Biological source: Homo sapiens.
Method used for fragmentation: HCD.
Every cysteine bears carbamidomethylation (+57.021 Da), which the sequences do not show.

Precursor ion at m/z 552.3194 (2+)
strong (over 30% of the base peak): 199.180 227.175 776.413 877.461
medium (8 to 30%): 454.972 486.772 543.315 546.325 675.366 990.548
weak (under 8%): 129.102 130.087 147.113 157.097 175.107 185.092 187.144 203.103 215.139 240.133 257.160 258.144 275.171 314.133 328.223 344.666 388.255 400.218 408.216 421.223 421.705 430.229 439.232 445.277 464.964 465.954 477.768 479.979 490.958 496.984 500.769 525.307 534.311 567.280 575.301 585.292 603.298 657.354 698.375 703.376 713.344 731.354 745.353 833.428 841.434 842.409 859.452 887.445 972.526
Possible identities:
- LLTTETGLQK (99%)
Modifications: none
Chemical formula: C48H86N12O17
Intensity explained: 81%
Cleavages seen: 9 of 9
Source protein: Natural cytotoxicity triggering receptor 1 (NCR1, O76036)
Position in protein: 235-244
Order not fixed by the main ion series: none
Assignments:
- y_1-H2O, 129.10
- y_1-NH3, 130.09
- y_1, 147.11
- internal TT-CO, 175.11
- internal TT-H2O, 185.09
- internal LT-CO, 187.14
- a_2, 199.18
- internal TT, 203.10
- internal LT, 215.14
- b_2, 227.18
- y_2-H2O, 257.16
- y_2-NH3, 258.14
- y_2, 275.17
- b_3, 328.22
- y_3, 388.26
- internal TGLQ, 400.22
- y_8-H2O++, 430.23
- y_8++, 439.23
- y_4, 445.28
- y_9-H2O++, 486.77
- prec-H2O++, 543.32
- y_5, 546.33
- y_6-H2O, 657.35
- y_6, 675.37
- b_7-H2O, 698.38
- y_7, 776.41
- y_8-H2O, 859.45
- y_8, 877.46
- y_9-H2O, 972.53
- y_9, 990.55